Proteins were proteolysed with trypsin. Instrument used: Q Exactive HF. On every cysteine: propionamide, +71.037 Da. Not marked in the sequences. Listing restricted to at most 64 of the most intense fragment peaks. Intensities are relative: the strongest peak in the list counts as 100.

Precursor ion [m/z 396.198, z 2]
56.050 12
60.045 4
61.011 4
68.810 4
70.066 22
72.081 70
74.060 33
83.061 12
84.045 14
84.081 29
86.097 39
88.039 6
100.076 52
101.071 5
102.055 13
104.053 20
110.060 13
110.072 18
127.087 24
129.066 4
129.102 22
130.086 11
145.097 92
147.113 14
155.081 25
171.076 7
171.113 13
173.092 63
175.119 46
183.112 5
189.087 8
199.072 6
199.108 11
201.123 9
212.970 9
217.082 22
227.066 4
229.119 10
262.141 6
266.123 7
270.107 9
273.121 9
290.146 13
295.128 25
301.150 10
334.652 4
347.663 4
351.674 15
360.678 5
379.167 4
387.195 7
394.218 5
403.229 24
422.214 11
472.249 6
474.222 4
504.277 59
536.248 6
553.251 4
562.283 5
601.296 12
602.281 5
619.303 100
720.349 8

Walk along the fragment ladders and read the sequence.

The neutral mass calculated from the precursor m/z 396.198 and charge 2+ is 790.381 Da.

y series, C-terminal residue first, counted from water plus a proton (19.018):
y1 175.119: +156.101 = R
y2 290.146: +115.027 = D
y3 403.229: +113.083 = L/I
y4 504.277: +101.048 = T
y5 619.303: +115.026 = D
y6 720.349: +101.046 = T
From the final y ion to the full peptide (MH+): 71.04 = A

The matching sequence is ATDTLDR, which has a calculated mass of 790.382 Da. The mass differences alone cannot distinguish L from I.

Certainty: 99%
Fragment annotation:
175.119 → y1+
290.146 → y2+
403.229 → y3+
504.277 → y4+
619.303 → y5+
720.349 → y6+
360.678 → y6++
173.092 → b2+
273.121 → y2-NH3+
601.296 → y5-H2O+
602.281 → y5-NH3+
301.150 → y5-H2O++
351.674 → y6-H2O++
155.081 → b2-H2O+
270.107 → b3-H2O+
145.097 → a2+
387.195 → p-H2O++
189.087 → internal TD-CO
199.072 → internal TD-H2O
201.123 → internal LD-CO
217.082 → internal TD
229.119 → internal LD
74.060 → T immonium
86.097 → L/I immonium
88.039 → D immonium